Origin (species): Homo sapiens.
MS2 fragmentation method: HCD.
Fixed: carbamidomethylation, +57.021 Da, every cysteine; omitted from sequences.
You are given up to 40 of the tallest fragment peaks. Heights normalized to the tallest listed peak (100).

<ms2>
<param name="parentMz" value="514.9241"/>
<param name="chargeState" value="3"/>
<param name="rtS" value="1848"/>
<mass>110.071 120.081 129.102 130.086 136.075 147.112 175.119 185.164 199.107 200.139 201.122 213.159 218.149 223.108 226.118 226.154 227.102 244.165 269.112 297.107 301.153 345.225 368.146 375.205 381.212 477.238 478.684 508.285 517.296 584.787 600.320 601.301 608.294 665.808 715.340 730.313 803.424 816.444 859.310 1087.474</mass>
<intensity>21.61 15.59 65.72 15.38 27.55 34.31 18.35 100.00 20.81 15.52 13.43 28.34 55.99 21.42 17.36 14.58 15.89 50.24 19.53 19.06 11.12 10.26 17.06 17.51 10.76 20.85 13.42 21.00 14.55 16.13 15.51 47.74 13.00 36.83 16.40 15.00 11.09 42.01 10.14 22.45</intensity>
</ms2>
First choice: IVDKDFSHPQ[Deamidated]MPK
Confidence in the match: high, 99%
Chemical formula: C69H107N17O21S
Mass error: -2.8 ppm
Matched intensity: 58%
Protein's organism: Homo sapiens
Neutral mass: 1541.750 Da
Identified fragments:
| m/z | ion |
|---|---|
| 110.07 | Imm-H |
| 120.08 | Imm-F |
| 129.10 | y1-H2O |
| 130.09 | y1-NH3 |
| 147.11 | y1 |
| 185.16 | a2 |
| 199.11 | int(PQ[Deamidated]-CO) |
| 213.16 | b2 |
| 226.15 | y2-H2O |
| 227.10 | int(PQ[Deamidated]) |
| 244.17 | y2 |
| 301.15 | y5^2 |
| 375.21 | y3 |
| 584.79 | b10^2 |
| 601.30 | y5 |
| 608.29 | y10^2 |
| 665.81 | y11^2 |
| 715.34 | y12^2 |
| 1087.47 | y9 |